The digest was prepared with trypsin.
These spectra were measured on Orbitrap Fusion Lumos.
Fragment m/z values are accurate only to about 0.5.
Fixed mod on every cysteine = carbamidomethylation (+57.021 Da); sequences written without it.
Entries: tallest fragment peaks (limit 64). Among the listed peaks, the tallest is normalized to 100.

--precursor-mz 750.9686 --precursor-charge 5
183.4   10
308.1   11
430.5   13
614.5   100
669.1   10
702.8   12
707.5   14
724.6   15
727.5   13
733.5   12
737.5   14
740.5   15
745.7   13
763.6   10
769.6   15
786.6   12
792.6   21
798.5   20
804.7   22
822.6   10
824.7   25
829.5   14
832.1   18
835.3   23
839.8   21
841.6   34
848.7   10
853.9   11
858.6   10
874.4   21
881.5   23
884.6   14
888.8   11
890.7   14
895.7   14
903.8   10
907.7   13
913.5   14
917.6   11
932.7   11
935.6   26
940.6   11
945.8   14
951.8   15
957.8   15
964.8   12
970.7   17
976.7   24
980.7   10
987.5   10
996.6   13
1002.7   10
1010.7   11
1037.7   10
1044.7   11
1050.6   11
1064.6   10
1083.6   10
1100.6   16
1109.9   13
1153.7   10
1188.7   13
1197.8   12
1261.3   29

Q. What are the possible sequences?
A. {"MSTKSSDHPEPLHTSRINSISSQFSDGPIPSPSAR": "99%"}

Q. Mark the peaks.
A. 430.5 -> y4, 614.5 -> y6, 724.6 -> b13++, 727.5 -> y7, 737.5 -> b7, 824.7 -> y8, 874.4 -> b8, 881.5 -> y9, 980.7 -> y19++, 996.6 -> y10, 1083.6 -> y11, 1100.6 -> b10, 1153.7 -> b21++, 1261.3 -> b23++

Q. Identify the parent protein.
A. Receptor-type tyrosine-protein phosphatase N2 (PTPRN2, A0ABM5GMW9), residues 727 to 761.

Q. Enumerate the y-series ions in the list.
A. y4, y6, y7, y8, y9, y10, y11 and y19.

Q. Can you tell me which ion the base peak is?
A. That's y6 at m/z 614.5, in other words the last 6 residues (PSPSAR), charge 1+.

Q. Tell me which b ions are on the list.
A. b7, b8, b10, b13, b21 and b23.